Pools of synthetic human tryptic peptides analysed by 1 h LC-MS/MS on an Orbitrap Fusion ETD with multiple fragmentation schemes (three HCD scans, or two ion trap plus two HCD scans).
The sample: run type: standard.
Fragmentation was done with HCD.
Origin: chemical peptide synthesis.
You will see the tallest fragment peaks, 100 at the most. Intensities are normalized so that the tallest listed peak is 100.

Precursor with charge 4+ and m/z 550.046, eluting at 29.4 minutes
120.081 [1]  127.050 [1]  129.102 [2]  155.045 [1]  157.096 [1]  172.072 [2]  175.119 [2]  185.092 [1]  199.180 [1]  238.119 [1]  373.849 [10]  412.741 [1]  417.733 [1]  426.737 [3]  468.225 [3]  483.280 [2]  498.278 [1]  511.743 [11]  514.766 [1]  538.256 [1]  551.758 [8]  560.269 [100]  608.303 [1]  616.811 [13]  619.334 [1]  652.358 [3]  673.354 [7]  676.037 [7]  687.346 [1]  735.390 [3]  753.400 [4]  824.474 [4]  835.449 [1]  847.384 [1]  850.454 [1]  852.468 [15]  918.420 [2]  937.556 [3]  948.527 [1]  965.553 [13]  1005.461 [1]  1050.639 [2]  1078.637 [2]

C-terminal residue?
R, arginine.

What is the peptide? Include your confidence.
GNAVRPASVLLPSAC[Carbamidomethyl]GQRTSR 99%

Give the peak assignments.
155.045 = b2-NH3, 157.096 = int(PS-CO), 172.072 = b2, 175.119 = y1, 185.092 = int(PS), 373.849 = y10+++, 417.733 = b9-H2O++, 426.737 = b9++, 468.225 = y8++, 483.280 = b10++, 498.278 = b5, 511.743 = y9++, 551.758 = y10-NH3++, 560.269 = y10++, 608.303 = y11-NH3++, 616.811 = y11++, 619.334 = y17+++, 652.358 = y18+++, 673.354 = y12++, 676.037 = y19+++, 687.346 = y6-NH3, 735.390 = b8-H2O, 753.400 = b8, 824.474 = a9, 835.449 = b9-NH3, 847.384 = y7-NH3, 850.454 = y16++, 852.468 = b9, 918.420 = y8-NH3, 937.556 = a10, 948.527 = b10-NH3, 965.553 = b10, 1005.461 = y9-NH3, 1050.639 = a11, 1078.637 = b11

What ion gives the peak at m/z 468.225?
m/z 468.225 = y8++; the last 8 residues (ACGQRTSR), charge 2+.

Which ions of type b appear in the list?
b2, b5, b8, b9, b10 and b11.

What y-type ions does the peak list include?
y1, y8, y9, y10, y11, y12, y16, y17, y18 and y19.

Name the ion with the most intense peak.
Identity of m/z 560.269: y10++ - the last 10 residues (PSACGQRTSR), charge 2+.